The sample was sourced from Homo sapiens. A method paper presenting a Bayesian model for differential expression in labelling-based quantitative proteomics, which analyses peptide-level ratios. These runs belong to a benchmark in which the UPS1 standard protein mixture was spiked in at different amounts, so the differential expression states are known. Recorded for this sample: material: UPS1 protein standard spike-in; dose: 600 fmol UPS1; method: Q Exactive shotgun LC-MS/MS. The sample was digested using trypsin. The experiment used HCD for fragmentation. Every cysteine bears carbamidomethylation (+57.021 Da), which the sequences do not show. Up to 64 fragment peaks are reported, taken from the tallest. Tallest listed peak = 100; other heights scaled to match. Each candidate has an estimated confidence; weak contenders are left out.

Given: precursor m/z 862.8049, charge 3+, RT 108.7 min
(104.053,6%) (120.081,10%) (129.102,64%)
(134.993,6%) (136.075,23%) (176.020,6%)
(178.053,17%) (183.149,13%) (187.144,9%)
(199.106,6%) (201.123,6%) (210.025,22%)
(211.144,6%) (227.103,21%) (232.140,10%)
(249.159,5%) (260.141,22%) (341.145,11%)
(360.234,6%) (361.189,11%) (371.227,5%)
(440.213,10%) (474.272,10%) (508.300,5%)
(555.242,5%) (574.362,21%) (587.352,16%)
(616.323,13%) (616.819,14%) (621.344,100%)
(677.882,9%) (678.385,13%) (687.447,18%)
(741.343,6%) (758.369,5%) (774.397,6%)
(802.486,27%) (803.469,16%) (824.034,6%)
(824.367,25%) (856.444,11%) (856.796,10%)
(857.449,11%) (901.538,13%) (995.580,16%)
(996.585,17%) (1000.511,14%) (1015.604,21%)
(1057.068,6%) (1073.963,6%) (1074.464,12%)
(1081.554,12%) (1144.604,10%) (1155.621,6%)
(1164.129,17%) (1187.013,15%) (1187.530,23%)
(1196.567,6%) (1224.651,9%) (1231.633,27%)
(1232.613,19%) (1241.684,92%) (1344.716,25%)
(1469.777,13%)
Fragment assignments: [(232.14, "y2"), (360.23, "y3"), (574.36, "y5"), (687.45, "y6"), (802.49, "y7"), (901.54, "y8"), (1015.60, "y9"), (508.30, "y9^2+"), (1241.68, "y11"), (621.34, "y11^2+"), (677.88, "y12^2+"), (1469.78, "y13"), (260.14, "b2"), (361.19, "b3"), (474.27, "b4"), (587.35, "b5"), (1231.63, "b11"), (616.32, "b11^2+"), (1344.72, "b12"), (1224.65, "y11-NH3"), (1000.51, "b9-NH3"), (856.80, "precursor-NH3^3+"), (183.15, "int(IP-CO)"), (199.11, "int(PE-CO)"), (201.12, "int(LS)"), (211.14, "int(IP)"), (227.10, "int(PE)"), (341.15, "int(PEN)"), (440.21, "int(PENV)"), (555.24, "int(PENVD)"), (104.05, "imm M"), (616.82, "b11^2+ M+1"), (678.39, "y12^2+ M+1")]
Match: MKTILSNQTVDIPENVDITLKGR as its M+1 isotope [fairly confident]
Modified residues: none
Calculated monoisotopic mass: 2584.3894 Da
From protein: Large ribosomal subunit protein uL6 (RPL9, P32969)
Neutral mass: 2585.393 Da (M+1 peak)